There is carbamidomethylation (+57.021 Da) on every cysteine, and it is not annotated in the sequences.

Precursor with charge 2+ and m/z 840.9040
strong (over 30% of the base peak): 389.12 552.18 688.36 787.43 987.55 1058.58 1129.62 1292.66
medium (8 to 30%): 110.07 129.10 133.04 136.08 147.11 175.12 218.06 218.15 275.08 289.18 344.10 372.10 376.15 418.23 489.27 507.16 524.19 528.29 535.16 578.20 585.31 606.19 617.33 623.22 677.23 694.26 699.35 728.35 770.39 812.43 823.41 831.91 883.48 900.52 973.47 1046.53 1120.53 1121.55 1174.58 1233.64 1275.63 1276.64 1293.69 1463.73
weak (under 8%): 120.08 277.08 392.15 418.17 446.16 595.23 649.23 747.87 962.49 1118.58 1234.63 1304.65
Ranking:
  CGGNYAASLVAQAEAAK: 0.99
Modified residues: only the fixed ones
Molecular formula: C70H113N21O25S
Calculated mass: 1679.7937 Da
Precursor mass error: -0.2 ppm
Cleavages seen: 15 of 16
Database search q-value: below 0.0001
Order taken from the database: C1-G2
Fragment matches:
- 1058.58: y11
- 1129.62: y12
- 987.55: y10
- 688.36: y7
- 787.43: y8
- 389.12: b4
- 552.18: b5
- 1292.66: y13
- 535.16: b5-NH3
- 900.52: y9
- 606.19: b6-NH3
- 617.33: y6
- 489.27: y5
- 129.10: y1-H2O
- 677.23: b7-NH3
- 275.08: b3
- 218.06: b2
- 372.10: b4-NH3
- 133.04: a1
- 218.15: y2
- 524.19: a5
- 623.22: b6
- 147.11: y1
- 694.26: b7
- 136.08: immonium Y
- 289.18: y3
- 831.91: prec-H2O 2+
- 1463.73: y15
- 770.39: y8-NH3
- 418.23: y4
- 883.48: y9-NH3
- 392.15: GGNY internal
- 595.23: a6

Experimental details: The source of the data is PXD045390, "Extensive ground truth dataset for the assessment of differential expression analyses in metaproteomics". Cleavage enzyme: trypsin. Instrument and fragmentation method: Orbitrap Exploris 480, HCD.